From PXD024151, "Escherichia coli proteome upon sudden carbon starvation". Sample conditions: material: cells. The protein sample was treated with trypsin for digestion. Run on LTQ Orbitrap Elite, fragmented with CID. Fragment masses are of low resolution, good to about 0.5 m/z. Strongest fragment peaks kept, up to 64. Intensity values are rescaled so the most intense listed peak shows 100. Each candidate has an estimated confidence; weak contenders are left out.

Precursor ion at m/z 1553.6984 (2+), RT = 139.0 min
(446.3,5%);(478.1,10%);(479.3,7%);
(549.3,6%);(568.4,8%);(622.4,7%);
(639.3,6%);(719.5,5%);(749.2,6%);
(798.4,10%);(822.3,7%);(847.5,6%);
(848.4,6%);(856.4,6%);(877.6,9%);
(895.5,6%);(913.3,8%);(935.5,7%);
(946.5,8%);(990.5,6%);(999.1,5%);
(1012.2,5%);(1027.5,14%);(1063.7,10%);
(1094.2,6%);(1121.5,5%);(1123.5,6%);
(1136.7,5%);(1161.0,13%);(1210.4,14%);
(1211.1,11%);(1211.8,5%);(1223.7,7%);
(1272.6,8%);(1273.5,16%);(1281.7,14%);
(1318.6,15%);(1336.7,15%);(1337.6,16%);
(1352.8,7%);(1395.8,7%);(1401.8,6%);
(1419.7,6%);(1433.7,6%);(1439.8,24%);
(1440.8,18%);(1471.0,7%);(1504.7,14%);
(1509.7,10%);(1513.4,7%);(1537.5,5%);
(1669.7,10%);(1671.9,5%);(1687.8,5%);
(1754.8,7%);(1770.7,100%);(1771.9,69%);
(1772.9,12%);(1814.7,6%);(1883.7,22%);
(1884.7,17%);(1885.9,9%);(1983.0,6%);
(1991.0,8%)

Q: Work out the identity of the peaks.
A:
y4	478.1
y5	549.3
y7	719.5
y8	847.5
y10	1063.7
y11	1210.4
y12	1281.7
y13	1352.8
y14	1439.8
y16	1669.7
y17	1770.7
y18	1883.7
y19	1983.0
b5	568.4
b8	913.3
b9	1027.5
b11	1223.7
b12	1336.7
b16	1754.8
b8-H2O	895.5
b12-H2O	1318.6
b13-H2O	1419.7
y14+i	1440.8
y17+i	1771.9
y18+i	1884.7

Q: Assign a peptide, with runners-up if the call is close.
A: M(+15.99)GTM(+15.99)DPTFNPVITDDSAAFSEQAVAAMEK - 99%

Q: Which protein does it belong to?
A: Glucose-1-phosphatase (agp, P19926), residues 142 to 170.

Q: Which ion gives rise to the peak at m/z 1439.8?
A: The annotation at m/z 1439.8 is y14, which stands for the last 14 residues (SAAFSEQAVAAMEK), charge 1+.

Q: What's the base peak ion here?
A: m/z 1770.7 is assigned as y17, that is, the last 17 residues (TDDSAAFSEQAVAAMEK), charge 1+.